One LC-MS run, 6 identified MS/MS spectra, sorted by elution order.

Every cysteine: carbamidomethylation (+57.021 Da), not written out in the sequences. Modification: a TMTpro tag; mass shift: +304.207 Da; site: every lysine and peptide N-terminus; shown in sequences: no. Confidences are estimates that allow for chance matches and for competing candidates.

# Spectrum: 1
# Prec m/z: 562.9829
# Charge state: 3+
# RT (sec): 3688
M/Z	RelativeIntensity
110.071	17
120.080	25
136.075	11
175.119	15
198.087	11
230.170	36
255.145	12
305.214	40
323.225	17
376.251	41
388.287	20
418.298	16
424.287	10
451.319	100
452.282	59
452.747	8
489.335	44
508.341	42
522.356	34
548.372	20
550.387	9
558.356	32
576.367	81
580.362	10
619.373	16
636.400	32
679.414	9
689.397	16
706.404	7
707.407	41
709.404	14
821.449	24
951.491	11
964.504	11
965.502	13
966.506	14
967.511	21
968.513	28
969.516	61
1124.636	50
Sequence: ALSMNTENAK - 99%
Modified residues: only the fixed ones; Precursor error: +0.1 ppm; Share of listed intensity explained: 49%; Bond coverage: 8 of 9; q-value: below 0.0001; Species: Mus musculus
What each peak is:
305.214	cleaved tag
376.251	b1
451.319	y1
489.335	b2
522.356	y2
548.372	a3
558.356	b3-H2O
576.367	b3
619.373	y3-NH3
636.400	y3
679.414	a4
689.397	b4-H2O
707.407	b4
821.449	b5

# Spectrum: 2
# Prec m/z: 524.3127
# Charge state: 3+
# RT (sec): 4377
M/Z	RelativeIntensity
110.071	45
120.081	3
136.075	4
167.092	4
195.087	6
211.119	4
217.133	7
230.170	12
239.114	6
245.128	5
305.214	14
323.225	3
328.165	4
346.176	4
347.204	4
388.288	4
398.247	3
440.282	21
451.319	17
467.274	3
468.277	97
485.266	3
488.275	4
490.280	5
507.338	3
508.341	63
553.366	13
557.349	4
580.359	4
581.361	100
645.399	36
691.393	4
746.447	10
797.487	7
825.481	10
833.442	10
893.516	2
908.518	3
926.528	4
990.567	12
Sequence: YIPFTHGK - 99%
Modified residues: only the fixed ones; Precursor error: -0.1 ppm; Share of listed intensity explained: 88%; Bond coverage: 7 of 7; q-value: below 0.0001; Species: Mus musculus
What each peak is:
110.071	Imm-H
120.081	Imm-F
136.075	Imm-Y
167.092	HG-CO internal
195.087	HG internal
211.119	TH-CO internal
217.133	PF-CO internal
239.114	TH internal
245.128	PF internal
305.214	cleaved tag
328.165	PFT-H2O internal
346.176	PFT internal
440.282	a1
451.319	y1
468.277	b1
508.341	y2
553.366	a2
581.361	b2
645.399	y3
746.447	y4
797.487	a4
825.481	b4
893.516	y5
908.518	b5-H2O
926.528	b5
990.567	y6

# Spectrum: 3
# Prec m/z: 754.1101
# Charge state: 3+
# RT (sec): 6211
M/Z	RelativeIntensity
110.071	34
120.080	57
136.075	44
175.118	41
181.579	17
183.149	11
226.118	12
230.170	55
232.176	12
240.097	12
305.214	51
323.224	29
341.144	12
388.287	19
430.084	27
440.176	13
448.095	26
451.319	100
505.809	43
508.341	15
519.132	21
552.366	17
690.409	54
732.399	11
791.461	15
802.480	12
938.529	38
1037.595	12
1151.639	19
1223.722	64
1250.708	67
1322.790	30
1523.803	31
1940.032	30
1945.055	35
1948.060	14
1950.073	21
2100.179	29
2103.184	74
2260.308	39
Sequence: KGTDVNVFTTILTSR - 99%
Modified residues: only the fixed ones; Precursor error: +0.0 ppm; Share of listed intensity explained: 45%; Bond coverage: 8 of 14; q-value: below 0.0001; Species: Mus musculus
What each peak is:
120.080	Imm-F
175.118	y1
305.214	cleaved tag
505.809	b4^2+
690.409	y6
791.461	y7
938.529	y8
1037.595	y9
1151.639	y10
1223.722	b6
1250.708	y11
1322.790	b7
1523.803	y14
2260.308	p

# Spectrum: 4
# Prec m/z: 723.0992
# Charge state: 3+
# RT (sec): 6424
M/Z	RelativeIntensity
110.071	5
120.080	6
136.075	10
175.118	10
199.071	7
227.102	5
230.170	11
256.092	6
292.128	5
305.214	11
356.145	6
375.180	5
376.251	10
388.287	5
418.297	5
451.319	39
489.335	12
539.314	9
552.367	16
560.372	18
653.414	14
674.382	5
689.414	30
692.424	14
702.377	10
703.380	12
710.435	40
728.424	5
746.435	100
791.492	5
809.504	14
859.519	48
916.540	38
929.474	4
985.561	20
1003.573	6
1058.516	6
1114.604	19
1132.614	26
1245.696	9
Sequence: AIAEGLGSELLVGTTK - 99%
Modified residues: only the fixed ones; Precursor error: +0.0 ppm; Share of listed intensity explained: 79%; Bond coverage: 15 of 15; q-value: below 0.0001; Species: Mus musculus
What each peak is:
305.214	cleaved tag
376.251	b1
451.319	y1
489.335	b2
552.367	y2
560.372	b3
653.414	y3
689.414	b4
692.424	y4-H2O
710.435	y4
728.424	b5-H2O
746.435	b5
791.492	y5-H2O
809.504	y5
859.519	b6
916.540	b7
985.561	b8-H2O
1003.573	b8
1114.604	b9-H2O
1132.614	b9
1245.696	b10

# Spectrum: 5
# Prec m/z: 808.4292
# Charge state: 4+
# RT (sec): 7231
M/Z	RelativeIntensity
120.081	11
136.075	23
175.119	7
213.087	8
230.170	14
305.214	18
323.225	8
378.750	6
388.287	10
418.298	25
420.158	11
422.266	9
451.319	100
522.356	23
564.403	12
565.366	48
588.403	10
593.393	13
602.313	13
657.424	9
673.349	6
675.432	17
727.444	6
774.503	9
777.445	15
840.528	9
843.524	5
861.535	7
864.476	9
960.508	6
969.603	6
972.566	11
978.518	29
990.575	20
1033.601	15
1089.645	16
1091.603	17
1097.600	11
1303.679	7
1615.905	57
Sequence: LFPDSNLETVLNNDGLSPLM(ox)M(ox)AAK - 90%
Modified residues: oxidation on M20 and oxidation on M21; Precursor error: +0.5 ppm; Share of listed intensity explained: 54%; Bond coverage: 10 of 23; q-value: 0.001; Species: Mus musculus
What each peak is:
120.081	Imm-F
213.087	PD internal
305.214	cleaved tag
418.298	b1
451.319	y1
522.356	y2
565.366	b2
593.393	y3
777.445	b4
864.476	b5
960.508	b6-H2O
978.518	b6
1033.601	y7-CH4SO
1091.603	b7
1097.600	y7
1303.679	b9-H2O

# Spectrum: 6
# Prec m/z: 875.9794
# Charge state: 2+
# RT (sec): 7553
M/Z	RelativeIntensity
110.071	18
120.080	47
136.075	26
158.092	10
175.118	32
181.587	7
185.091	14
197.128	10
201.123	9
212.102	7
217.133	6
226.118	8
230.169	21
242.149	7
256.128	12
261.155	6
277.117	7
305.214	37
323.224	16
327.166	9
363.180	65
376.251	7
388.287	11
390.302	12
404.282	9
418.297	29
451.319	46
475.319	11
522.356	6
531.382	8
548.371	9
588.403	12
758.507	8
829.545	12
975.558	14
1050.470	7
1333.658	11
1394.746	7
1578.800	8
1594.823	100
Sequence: LGLLGALMAEDGMR - 99%
Modified residues: only the fixed ones; Precursor error: +0.0 ppm; Share of listed intensity explained: 36%; Bond coverage: 8 of 13; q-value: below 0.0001; Species: Mus musculus
What each peak is:
158.092	y1-NH3
175.118	y1
242.149	LGA internal
305.214	cleaved tag
363.180	y3
390.302	a1
418.297	b1
475.319	b2
588.403	b3
758.507	b5
829.545	b6
1050.470	y10
1333.658	y13

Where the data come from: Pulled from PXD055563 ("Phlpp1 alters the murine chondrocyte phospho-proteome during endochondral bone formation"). Sample: Mus musculus. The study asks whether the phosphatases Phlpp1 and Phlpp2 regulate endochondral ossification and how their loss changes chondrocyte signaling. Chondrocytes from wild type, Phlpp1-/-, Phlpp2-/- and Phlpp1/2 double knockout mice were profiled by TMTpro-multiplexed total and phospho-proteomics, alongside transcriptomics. The sample: material: chondrocytes; extract: total protein (unenriched); fraction: 09. Digest: trypsin. The experiment used Orbitrap Fusion Lumos as its mass spectrometer.